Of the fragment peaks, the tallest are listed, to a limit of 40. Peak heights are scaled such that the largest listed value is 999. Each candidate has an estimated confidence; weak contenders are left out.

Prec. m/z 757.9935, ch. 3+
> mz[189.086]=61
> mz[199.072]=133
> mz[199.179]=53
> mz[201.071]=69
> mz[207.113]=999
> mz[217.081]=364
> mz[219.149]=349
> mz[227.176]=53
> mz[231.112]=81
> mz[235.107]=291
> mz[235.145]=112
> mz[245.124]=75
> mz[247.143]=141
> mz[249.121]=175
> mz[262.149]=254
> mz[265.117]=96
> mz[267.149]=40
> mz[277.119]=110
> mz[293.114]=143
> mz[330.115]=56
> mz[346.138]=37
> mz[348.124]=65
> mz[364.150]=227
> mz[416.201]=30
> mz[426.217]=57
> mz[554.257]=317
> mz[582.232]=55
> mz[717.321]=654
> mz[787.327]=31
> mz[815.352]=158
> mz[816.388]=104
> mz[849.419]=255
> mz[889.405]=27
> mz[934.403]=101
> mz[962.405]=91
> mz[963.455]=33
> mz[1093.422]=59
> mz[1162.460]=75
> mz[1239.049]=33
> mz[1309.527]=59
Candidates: no peptide assigned

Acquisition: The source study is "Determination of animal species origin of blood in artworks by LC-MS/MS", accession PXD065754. Conditions of this sample: extract: tryptic peptide digest. The digesting enzyme was trypsin. Measured on timsTOF HT.